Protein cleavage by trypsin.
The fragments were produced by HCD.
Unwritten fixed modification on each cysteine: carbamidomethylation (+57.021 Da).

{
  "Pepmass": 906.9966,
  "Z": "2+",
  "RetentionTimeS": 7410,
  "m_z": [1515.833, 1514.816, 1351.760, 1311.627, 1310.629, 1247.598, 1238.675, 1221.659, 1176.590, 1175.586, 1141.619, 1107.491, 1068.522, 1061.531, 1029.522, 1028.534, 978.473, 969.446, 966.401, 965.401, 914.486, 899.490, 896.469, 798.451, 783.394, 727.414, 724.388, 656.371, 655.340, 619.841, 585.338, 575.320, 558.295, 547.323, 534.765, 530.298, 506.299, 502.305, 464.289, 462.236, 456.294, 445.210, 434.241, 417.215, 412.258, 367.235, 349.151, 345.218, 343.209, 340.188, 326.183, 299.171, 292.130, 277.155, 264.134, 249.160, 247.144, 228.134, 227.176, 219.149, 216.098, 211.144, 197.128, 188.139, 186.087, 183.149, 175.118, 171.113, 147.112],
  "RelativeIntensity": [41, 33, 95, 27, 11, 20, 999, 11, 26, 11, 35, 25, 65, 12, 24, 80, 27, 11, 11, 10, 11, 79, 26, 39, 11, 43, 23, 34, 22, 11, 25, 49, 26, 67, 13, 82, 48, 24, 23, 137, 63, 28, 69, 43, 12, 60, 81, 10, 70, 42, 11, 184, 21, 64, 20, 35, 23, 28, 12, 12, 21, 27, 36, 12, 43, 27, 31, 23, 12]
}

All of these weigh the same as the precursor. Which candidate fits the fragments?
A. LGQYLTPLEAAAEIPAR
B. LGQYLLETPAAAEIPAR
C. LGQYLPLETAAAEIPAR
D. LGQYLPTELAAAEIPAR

C, namely LGQYLPLETAAAEIPAR.

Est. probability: 0.99
Peaks accounted for: 175.118: y1 | 343.209: y3 | 456.294: y4 | 585.338: y5 | 656.371: y6 | 727.414: y7 | 798.451: y8 | 899.490: y9 | 1028.534: y10 | 1141.619: y11 | 1238.675: y12 | 619.841: y12 2+ | 1351.760: y13 | 1514.816: y14 | 171.113: b2 | 299.171: b3 | 462.236: b4 | 575.320: b5 | 914.486: b8 | 326.183: y3-NH3 | 1221.659: y12-NH3 | 445.210: b4-NH3 | 558.295: b5-NH3 | 655.340: b6-NH3 | 434.241: a4 | 547.323: a5 | 183.149: int(LP-CO) | 186.087: int(GQ) | 211.144: int(LP) | 249.160: int(YL-CO) | 264.134: int(QY-CO) | 277.155: int(YL) | 292.130: int(QY) | 340.188: int(PLE) | 349.151: int(GQY)
Probable second peptide in the scan: VPLEDGISQEINLANFSTM[Oxidation]HPVYK, charge 3, m/z 906.79; its peaks: 147.112: y1 | 197.128: b2 | 506.299: y4 | 724.388: b7 | 978.473: y8 | 1068.522: b10 | 1310.629: y11